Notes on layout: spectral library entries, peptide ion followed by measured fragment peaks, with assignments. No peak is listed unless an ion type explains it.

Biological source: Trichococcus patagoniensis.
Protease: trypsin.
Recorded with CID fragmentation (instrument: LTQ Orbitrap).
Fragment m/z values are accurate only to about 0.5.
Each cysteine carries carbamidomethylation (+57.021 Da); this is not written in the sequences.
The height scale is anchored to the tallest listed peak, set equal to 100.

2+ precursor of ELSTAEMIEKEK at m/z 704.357
404.26	3	y3
533.17	5	y4
539.79	3	y9²⁺
583.43	17	y10²⁺
639.75	7	y11²⁺
646.28	4	y5
647.31	1	y5 isotope
695.38	100	parent-H2O²⁺
777.20	9	y6
778.23	1	y6 isotope
857.16	2	b8-H2O
888.35	2	y7-H2O
906.40	10	y7
907.40	2	y7 isotope
977.34	8	y8
978.37	2	y8 isotope
1078.35	6	y9
1079.34	1	y9 isotope
1165.53	10	y10
1166.70	2	y10 isotope
ID confidence: near certain, 99%

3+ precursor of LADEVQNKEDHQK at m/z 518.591
156.95	2	a2
627.85	8	y10²⁺
640.41	5	b11²⁺
676.44	18	y11-H2O²⁺
685.40	100	y11²⁺
712.01	5	y12-H2O²⁺
720.88	31	y12²⁺
ID confidence: near certain, 99%

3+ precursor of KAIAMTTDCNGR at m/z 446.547
311.15	82	y5²⁺
313.00	27	b3
346.00	48	y3
350.06	93	b7-H2O²⁺
384.33	20	b4
412.21	80	y7²⁺
416.46	94	b8²⁺
477.54	20	y8²⁺
489.10	20	y4-NH3
506.16	77	y4
515.13	100	b5
569.64	27	y10²⁺
616.37	45	b6
621.16	83	y5
ID confidence: near certain, 99%

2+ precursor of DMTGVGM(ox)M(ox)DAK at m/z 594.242
218.07	5	y2
348.03	6	b3
462.12	11	y4-H2O or y9-H2O²⁺
471.07	44	y9²⁺
480.12	6	y4
486.17	5	b5-H2O
503.94	32	b5
543.26	2	b6-H2O
585.16	80	parent-H2O²⁺
627.32	5	y5
684.25	100	y6
685.22	1	y6 isotope
783.23	10	y7
823.27	2	y8-NH3
840.32	39	y8
941.25	24	y9
970.25	23	b9
1041.13	24	b10
ID confidence: near certain, 99%